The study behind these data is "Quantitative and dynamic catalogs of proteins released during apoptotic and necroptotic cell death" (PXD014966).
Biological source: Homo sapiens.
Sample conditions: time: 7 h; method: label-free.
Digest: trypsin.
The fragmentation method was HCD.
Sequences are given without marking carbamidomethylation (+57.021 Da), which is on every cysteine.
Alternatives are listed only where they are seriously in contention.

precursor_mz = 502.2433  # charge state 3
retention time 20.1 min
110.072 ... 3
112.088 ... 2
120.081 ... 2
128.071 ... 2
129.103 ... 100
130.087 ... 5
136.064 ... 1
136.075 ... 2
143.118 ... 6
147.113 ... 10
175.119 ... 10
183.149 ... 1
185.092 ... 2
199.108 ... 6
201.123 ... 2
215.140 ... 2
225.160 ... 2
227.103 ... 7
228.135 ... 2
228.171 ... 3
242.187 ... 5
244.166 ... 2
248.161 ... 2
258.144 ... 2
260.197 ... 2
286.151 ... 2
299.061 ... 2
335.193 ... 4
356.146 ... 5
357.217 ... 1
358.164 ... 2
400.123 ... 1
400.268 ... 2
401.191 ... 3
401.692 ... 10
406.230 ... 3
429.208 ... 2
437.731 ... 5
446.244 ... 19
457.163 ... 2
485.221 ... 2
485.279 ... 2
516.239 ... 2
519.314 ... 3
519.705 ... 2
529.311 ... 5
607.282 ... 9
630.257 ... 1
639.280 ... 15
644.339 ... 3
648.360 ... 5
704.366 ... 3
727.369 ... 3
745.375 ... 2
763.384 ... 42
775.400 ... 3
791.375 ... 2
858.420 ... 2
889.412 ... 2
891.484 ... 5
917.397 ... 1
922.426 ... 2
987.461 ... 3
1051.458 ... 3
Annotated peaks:
  129.103 y1-H2O
  639.280 y10^2+
  147.113 y1
  607.282 y10-CH4SO^2+
  529.311 y4
  130.087 y1-NH3
  1051.458 y8
  644.339 y5
  987.461 y8-CH4SO
  228.171 b2
  244.166 y2
  858.420 y7-CH4SO
  112.088 immonium R-NH3
  791.375 y6
  400.268 y3
Assignment: VKPEEMM(ox)DERPK
Estimated probability: 85%
Other candidates: none
Mods: oxidation on M7
Precursor mass error: +1.3 ppm
Explained intensity: 45%
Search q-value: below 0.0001
Organism: Homo sapiens
Measured neutral mass: 1503.708 Da
Order not shown by the fragments: V1-K2, P3-E4, E5-M6
Likely co-fragmented peptide: LKDELASTK, charge 2, m/z 502.78; its peaks: b2 242.187, y2 248.161, y3 335.193, b3 357.217, y4 406.230, y5 519.314, y6 648.360, y7 763.384, y8 891.484